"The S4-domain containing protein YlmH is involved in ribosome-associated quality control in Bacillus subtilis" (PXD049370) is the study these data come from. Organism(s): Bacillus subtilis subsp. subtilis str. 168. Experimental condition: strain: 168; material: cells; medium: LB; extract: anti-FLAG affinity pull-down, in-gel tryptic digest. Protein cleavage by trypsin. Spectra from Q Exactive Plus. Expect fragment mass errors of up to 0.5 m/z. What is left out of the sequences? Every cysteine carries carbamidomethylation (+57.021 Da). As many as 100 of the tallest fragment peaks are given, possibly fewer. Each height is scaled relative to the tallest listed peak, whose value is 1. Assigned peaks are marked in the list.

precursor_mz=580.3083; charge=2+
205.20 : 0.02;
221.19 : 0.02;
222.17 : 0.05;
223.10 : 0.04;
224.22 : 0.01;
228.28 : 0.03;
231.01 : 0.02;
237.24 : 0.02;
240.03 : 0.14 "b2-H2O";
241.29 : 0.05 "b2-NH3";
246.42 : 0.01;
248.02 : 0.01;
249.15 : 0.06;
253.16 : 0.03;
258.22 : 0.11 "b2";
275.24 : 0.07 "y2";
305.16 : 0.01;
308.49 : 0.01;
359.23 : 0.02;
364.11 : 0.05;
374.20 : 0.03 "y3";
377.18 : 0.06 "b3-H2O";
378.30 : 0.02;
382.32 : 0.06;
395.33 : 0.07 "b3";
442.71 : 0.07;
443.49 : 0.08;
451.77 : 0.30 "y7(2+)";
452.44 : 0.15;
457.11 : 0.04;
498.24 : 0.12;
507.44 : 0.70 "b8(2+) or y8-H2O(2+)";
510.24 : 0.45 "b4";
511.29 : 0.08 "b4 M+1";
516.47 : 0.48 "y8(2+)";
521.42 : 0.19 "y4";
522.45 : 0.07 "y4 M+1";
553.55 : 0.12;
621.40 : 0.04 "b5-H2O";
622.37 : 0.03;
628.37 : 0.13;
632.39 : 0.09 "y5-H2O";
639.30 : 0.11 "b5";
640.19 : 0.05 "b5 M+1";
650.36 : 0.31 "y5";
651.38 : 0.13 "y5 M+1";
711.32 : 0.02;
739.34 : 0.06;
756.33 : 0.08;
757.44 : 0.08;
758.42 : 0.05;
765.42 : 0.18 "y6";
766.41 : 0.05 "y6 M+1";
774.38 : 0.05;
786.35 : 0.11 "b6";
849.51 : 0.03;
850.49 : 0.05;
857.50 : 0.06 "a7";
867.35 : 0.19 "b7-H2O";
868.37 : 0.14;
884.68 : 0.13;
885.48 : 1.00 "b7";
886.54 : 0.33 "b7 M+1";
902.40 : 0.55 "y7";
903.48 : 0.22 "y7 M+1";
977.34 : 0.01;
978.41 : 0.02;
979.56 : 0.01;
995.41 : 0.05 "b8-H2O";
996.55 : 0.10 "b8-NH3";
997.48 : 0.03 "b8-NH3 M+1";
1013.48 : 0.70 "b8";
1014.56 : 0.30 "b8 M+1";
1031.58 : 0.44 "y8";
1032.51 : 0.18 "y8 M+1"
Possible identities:
1. KEHDEFVKK (confident)
Mass error: -1.1 ppm
Explained intensity: 80%
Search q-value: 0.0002
Precursor neutral mass: 1158.602 Da
Residues whose order the peaks leave open: none